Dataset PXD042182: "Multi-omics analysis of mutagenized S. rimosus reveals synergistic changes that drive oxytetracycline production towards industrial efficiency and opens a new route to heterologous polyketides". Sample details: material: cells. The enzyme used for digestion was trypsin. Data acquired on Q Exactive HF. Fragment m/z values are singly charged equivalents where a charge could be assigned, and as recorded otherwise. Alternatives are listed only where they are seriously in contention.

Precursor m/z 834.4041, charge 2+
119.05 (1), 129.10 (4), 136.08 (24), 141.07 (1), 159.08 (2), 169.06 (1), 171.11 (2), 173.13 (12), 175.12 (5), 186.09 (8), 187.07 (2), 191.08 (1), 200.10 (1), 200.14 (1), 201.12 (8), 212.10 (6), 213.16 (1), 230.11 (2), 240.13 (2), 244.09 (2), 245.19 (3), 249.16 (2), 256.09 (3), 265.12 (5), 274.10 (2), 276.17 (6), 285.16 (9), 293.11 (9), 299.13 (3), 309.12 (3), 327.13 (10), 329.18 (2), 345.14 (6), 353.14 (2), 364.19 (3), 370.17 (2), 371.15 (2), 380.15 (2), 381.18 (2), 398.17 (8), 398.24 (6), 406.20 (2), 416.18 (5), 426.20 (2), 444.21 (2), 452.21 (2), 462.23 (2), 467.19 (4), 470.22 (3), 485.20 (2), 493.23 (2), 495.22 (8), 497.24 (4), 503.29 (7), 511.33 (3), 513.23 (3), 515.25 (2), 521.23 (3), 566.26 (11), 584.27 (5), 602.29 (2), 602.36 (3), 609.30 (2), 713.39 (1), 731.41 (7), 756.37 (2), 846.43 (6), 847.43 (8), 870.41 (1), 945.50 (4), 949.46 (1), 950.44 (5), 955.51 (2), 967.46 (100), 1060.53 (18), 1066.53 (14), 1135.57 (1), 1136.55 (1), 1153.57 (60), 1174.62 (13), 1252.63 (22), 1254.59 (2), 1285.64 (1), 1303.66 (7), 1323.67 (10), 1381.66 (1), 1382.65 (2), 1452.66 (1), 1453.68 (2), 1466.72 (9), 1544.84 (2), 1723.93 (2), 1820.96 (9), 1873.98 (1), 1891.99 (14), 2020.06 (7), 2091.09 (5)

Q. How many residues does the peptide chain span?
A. Number of residues: 16.

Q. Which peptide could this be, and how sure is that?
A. ADGTAVSVPNFFGETR - 99%

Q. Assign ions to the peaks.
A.
- y8, 967.46
- y10, 1153.57
- y11, 1252.63
- y9, 1066.53
- y12, 1323.67
- b4-H2O, 327.13
- b5-H2O, 398.17
- b4, 345.14
- int PN, 212.10
- y2, 276.17
- b5, 416.18
- y1, 175.12
- b7-H2O, 584.27
- y8-NH3, 950.44
- b6-H2O, 497.24
- int DGT-H2O, 256.09
- y6, 756.37
- y5, 609.30
- y4, 462.23
- int GTAV, 329.18
- b2, 187.07
- b3, 244.09
- int DGT, 274.10
- int GTA, 230.11
- b6, 515.25
- int AV, 171.11
- a2, 159.08
- y7, 870.41
- b2-H2O, 169.06
- y8-H2O, 949.46

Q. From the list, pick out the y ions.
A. y1, y2, y4, y5, y6, y7, y8, y9, y10, y11 and y12.

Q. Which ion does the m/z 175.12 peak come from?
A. Ion: y1. m/z: 175.12. Corresponds to the last residue (R), charge 1+.

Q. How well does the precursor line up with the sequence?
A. The theoretical value, m/z 834.4048, yields a relative error of -0.9 ppm.